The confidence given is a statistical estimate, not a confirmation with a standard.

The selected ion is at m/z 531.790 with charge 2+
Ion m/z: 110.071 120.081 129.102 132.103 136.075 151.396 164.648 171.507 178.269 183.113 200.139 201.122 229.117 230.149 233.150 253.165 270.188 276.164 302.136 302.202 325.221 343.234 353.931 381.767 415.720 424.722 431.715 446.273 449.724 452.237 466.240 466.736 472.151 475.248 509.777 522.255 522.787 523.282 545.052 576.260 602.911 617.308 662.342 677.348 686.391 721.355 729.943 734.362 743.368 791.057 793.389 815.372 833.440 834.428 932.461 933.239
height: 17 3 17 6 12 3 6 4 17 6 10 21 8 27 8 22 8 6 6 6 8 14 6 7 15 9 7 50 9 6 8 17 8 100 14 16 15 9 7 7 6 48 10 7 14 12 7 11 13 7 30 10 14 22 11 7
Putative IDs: {"IRMTDGRTL": "very high"}
Calculated monoisotopic mass: 1061.5652 Da | Cleavages seen: 6 of 8 | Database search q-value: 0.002 | From protein: N-alpha-acetyltransferase 38, NatC auxiliary subunit (NAA38, Q9BRA0) | Observed mass: 1061.565 Da | Order taken from the database: T4-D5, G6-R7
Peak assignments: 475.25 (y8^2+), 446.27 (y4), 617.31 (b5), 793.39 (y7), 253.17 (b2-NH3), 466.74 (y8-NH3^2+), 415.72 (b7^2+), 522.79 (precursor-H2O^2+), 932.46 (y8-NH3), 662.34 (y6), 523.28 (precursor-NH3^2+), 233.15 (y2), 466.24 (b8^2+), 132.10 (y1)

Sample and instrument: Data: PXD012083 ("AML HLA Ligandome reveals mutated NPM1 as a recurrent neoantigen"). The biological source of the sample is Homo sapiens. The sample: clinical group: acute myeloid leukemia; extract: HLA-bound peptides (immunoprecipitation). No protease digestion was performed before the peptides were measured. Fragmentation type: HCD.